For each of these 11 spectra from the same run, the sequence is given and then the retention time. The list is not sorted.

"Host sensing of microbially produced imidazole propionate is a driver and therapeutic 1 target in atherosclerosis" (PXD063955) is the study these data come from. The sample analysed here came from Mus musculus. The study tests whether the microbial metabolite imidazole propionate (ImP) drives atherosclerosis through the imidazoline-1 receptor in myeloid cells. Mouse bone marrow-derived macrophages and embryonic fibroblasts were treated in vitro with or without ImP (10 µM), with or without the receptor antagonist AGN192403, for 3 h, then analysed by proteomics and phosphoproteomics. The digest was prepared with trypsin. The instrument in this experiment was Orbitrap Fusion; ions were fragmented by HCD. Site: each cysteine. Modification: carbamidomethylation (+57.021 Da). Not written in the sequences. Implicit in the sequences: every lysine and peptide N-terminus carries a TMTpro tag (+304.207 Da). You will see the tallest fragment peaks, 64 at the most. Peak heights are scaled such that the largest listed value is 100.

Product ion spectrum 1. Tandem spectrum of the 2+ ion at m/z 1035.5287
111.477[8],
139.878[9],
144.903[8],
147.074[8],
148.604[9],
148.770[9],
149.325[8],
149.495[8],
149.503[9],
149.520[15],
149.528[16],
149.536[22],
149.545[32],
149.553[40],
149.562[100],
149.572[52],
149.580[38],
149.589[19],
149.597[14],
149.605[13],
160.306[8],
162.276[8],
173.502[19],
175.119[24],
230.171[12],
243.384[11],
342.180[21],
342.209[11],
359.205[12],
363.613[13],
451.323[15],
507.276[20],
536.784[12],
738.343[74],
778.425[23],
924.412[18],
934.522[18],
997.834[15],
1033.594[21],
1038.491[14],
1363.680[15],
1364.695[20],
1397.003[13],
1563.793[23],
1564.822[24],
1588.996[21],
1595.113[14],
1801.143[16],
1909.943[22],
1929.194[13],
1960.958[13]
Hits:
1. SDSLAGVVIADSEYPSR - 90%
Assigned peaks:
175.12 y1
342.18 y3-NH3
359.21 y3
507.28 b2
738.34 y6
778.43 b5
924.41 y8
934.52 b7
1033.59 b8
1363.68 y13
1563.79 y15
RT: 178.5 min

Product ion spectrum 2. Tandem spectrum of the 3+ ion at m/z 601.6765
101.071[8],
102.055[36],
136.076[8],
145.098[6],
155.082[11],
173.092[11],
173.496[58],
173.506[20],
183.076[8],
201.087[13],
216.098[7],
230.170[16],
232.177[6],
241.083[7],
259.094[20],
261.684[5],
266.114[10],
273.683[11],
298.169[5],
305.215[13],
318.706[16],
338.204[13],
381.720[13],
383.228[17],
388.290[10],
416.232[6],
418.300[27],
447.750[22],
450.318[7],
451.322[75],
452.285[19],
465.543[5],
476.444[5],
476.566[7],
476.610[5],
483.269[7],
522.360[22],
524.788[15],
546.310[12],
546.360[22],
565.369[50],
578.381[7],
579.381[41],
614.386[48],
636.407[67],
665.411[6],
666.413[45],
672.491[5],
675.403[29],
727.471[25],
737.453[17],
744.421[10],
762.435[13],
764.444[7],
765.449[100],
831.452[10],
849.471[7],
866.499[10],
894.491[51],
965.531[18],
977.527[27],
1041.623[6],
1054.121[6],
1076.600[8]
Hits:
1. FIAEEATASGAK - 99%
Assigned peaks:
102.06 immonium E
145.10 internal AT-CO
155.08 internal AT-H2O
173.09 internal AT
183.08 internal AE-H2O
201.09 internal AE
216.10 internal ASG
241.08 internal EE-H2O
259.09 internal EE
261.68 y2 2+
305.22 intact tag
451.32 y1
452.29 b1
522.36 y2
565.37 b2
579.38 y3
636.41 b3
666.41 y4
737.45 y5
765.45 b4
866.50 a5
894.49 b5
965.53 b6
RT: 118.3 min

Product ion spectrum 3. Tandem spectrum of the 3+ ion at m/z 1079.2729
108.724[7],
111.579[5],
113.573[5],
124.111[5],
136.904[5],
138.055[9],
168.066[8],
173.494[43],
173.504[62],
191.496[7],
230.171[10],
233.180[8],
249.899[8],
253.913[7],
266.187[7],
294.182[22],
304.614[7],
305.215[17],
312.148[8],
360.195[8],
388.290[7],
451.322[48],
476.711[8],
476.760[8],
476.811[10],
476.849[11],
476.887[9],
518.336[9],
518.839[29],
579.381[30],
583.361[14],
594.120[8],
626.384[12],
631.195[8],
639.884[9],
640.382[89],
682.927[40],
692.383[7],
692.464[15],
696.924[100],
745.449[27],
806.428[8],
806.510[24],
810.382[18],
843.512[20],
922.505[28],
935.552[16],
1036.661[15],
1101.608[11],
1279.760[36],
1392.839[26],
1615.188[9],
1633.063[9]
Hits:
1. ALKDENLPPVICQDVENLQK - 99%
Assigned peaks:
294.18 internal PPV
305.22 intact tag
451.32 y1
518.84 b4 2+
579.38 y2
583.36 b5 2+
640.38 b6 2+
692.46 y3
696.92 b7 2+
745.45 b8 2+
806.51 y4
843.51 b10 2+
922.51 y13 2+
935.55 y5
1036.66 b4
1101.61 b14 2+
1279.76 b6
1392.84 b7
RT: 216.0 min

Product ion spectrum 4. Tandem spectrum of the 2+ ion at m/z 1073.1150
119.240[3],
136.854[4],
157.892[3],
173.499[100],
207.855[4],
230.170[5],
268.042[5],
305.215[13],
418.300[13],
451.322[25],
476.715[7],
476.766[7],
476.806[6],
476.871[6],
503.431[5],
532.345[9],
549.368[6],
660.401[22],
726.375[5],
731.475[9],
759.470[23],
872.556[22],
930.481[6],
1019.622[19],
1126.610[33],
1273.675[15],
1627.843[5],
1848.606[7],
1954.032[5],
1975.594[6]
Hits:
1. LNQVIFPVSYNDK - 99%
Assigned peaks:
305.22 intact tag
418.30 b1
451.32 y1
532.35 b2
660.40 b3
731.48 a4
759.47 b4
872.56 b5
930.48 y5
1019.62 b6
1126.61 y7
1273.68 y8
RT: 231.7 min

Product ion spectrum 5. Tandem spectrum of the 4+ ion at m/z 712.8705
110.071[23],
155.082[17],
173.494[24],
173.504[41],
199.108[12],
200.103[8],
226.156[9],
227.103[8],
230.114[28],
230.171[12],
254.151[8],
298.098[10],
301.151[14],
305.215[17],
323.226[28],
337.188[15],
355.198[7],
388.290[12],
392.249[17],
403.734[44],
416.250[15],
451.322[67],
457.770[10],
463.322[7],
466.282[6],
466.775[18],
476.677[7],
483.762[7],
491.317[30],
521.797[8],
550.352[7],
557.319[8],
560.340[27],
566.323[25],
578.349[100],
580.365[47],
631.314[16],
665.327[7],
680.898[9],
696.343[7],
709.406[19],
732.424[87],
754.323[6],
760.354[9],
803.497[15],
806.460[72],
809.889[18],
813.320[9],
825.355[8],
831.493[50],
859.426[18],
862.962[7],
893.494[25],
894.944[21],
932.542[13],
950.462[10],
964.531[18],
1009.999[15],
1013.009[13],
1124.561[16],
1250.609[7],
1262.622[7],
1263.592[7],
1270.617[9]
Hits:
1. SVSPGVTQAVVEEHCASPEEK - 99%
Assigned peaks:
110.07 immonium H
155.08 internal PG
199.11 internal PE-CO
200.10 internal QA
227.10 internal PE
230.11 internal TQ
254.15 internal PGV
298.10 internal HC
301.15 internal TQA
305.22 intact tag
355.20 internal PGVT
392.25 b1
403.73 y4 2+
451.32 y1
463.32 a2
491.32 b2
550.35 a3
560.34 b3-H2O
578.35 b3
580.37 y2
631.31 y8 2+
709.41 y3
732.42 b5
760.35 y10 2+
803.50 a6
806.46 y4
809.89 y11 2+
831.49 b6
859.43 y12 2+
862.96 b14 2+
893.49 y5
894.94 y13 2+
932.54 b7
950.46 y14-NH3 2+
964.53 y6
1013.01 b17-H2O 2+
1124.56 y7
RT: 93.2 min

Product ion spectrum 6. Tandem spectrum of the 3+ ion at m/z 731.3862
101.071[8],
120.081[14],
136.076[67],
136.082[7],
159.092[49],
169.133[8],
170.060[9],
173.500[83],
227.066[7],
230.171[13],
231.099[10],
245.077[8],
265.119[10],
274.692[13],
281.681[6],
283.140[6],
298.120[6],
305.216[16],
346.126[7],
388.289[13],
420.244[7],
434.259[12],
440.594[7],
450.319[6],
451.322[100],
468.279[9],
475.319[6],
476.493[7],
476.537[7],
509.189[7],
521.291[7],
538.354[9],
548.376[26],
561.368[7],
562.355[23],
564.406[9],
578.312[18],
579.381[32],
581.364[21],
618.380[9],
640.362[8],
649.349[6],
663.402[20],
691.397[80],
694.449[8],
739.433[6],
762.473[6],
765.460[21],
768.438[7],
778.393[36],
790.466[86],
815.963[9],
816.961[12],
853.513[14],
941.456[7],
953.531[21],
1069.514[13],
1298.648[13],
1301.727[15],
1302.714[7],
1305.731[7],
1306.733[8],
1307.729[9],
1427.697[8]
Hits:
1. ESGLVYTEDEWQK - 99%
Assigned peaks:
101.07 immonium Q
136.08 immonium Y
159.09 immonium W
227.07 internal ED-H2O
231.10 internal TE
245.08 internal ED
265.12 internal YT
281.68 y2-NH3 2+
305.22 intact tag
346.13 internal TED
434.26 b1
451.32 y1
509.19 internal YTED
521.29 b2
561.37 y2-H2O
562.36 y2-NH3
578.31 b3
579.38 y2
663.40 a4
691.40 b4
762.47 a5
765.46 y3
790.47 b5
953.53 b6
1298.65 b9
1427.70 b10
RT: 154.8 min

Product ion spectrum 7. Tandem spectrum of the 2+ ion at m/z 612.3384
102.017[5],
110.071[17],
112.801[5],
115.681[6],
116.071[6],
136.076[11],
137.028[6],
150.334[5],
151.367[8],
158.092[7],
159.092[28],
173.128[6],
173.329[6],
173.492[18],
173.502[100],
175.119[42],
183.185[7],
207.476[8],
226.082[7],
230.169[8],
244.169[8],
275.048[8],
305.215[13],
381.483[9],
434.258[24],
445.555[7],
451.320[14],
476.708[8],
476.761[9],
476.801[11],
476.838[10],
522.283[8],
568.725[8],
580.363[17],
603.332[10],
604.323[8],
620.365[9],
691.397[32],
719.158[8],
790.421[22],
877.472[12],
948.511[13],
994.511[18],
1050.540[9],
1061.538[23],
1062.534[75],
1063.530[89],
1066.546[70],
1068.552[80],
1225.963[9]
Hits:
1. EVSAWATR - 99%
Assigned peaks:
158.09 y1-NH3
159.09 immonium W
175.12 y1
305.22 intact tag
434.26 b1
603.33 precursor-H2O 2+
604.32 y5
620.37 b3
691.40 b4
790.42 y7
877.47 b5
948.51 b6
RT: 66.9 min

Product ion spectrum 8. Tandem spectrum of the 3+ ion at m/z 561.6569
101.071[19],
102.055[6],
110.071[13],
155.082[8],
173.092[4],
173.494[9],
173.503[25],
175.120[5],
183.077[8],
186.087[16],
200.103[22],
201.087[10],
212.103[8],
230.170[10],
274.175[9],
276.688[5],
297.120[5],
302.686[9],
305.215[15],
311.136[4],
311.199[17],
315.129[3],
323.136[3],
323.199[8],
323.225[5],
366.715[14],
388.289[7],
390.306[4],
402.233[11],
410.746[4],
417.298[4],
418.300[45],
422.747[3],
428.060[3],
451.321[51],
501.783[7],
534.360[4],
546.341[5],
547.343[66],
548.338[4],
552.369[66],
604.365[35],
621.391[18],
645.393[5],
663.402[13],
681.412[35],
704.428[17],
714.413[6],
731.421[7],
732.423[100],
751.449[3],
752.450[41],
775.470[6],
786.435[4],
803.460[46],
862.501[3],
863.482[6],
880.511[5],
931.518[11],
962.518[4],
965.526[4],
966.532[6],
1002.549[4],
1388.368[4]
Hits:
1. LEGQAQAETK - 99%
Assigned peaks:
101.07 immonium Q
102.06 immonium E
173.09 internal AE-CO
183.08 internal AE-H2O
186.09 internal GQ
200.10 internal QA
201.09 internal AE
276.69 y2 2+
297.12 internal EGQ-H2O
305.22 intact tag
315.13 internal EGQ
390.31 a1
418.30 b1
451.32 y1
534.36 y2-H2O
547.34 b2
552.37 y2
604.37 b3
663.40 y3-H2O
681.41 y3
704.43 a4
714.41 b4-H2O
732.42 b4
752.45 y4
775.47 a5
786.44 b5-NH3
803.46 b5
862.50 y5-H2O
863.48 y5-NH3
880.51 y5
931.52 b6
1002.55 b7
RT: 54.7 min

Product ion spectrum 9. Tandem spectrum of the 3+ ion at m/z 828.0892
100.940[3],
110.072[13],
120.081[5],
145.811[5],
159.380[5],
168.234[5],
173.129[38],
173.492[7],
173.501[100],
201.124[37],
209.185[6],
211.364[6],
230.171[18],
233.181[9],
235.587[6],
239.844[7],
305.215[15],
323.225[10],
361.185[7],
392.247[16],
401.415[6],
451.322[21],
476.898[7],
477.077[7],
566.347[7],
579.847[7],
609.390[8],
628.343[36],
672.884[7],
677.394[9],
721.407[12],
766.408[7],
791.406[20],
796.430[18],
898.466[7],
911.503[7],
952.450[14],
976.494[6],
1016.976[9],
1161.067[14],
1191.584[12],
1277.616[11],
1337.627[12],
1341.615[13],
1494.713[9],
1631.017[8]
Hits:
1. SWVCDGEADCKDK - 99%
Assigned peaks:
305.22 intact tag
392.25 b1
451.32 y1
566.35 y2
579.85 y4 2+
628.34 y5-H2O 2+
672.88 y6 2+
677.39 b3
952.45 b5
RT: 87.5 min

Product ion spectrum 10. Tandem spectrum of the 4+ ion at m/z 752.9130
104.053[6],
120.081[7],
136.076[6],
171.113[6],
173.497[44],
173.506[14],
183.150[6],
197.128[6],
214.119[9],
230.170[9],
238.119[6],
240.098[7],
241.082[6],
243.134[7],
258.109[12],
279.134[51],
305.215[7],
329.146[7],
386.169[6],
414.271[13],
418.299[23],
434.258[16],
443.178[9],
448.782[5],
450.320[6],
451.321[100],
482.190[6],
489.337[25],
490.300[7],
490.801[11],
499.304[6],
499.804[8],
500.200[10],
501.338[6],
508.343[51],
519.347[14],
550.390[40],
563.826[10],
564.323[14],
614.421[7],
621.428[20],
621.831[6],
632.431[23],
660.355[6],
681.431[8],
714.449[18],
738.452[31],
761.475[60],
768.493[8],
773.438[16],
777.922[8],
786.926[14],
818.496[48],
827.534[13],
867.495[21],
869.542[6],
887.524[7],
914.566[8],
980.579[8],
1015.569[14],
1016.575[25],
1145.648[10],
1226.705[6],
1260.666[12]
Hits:
1. ITLEGPTEDVNVAQEQIEGMVK - 90%
Assigned peaks:
104.05 immonium M
171.11 internal VA
214.12 internal VN
240.10 internal QE-H2O
243.13 internal LE
258.11 internal QE
305.22 intact tag
329.15 internal DVN
386.17 internal QEQ
418.30 b1
443.18 internal PTED
451.32 y1
501.34 b2-H2O
519.35 b2
550.39 y2
614.42 b3-H2O
632.43 b3
681.43 y3
738.45 y4
761.48 b4
818.50 b5
867.50 y5
980.58 y6
1145.65 b8
1260.67 b9
RT: 281.2 min

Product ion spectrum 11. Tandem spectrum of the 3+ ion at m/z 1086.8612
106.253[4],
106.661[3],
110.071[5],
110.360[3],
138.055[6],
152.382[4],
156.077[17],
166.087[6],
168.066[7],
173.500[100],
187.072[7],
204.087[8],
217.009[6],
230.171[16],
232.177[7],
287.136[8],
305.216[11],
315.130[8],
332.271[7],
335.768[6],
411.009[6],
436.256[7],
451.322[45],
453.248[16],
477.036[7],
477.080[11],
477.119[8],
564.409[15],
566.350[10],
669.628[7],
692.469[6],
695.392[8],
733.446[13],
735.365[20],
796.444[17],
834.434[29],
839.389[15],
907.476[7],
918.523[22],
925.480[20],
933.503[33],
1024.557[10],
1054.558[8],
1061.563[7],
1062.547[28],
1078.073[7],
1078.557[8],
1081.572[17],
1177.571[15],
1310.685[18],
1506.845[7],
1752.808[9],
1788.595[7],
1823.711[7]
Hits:
1. WEDVVEDGEGQEASLGATGVETEDK - 99%
Assigned peaks:
287.14 internal GATG
305.22 intact tag
315.13 internal EGQ
451.32 y1
566.35 y2
695.39 y3
735.37 b3
796.44 y4
834.43 b4
907.48 y5-H2O
925.48 y5
933.50 b5
1024.56 y6
1062.55 b6
1081.57 y7
1177.57 b7
1310.69 y10
RT: 225.8 min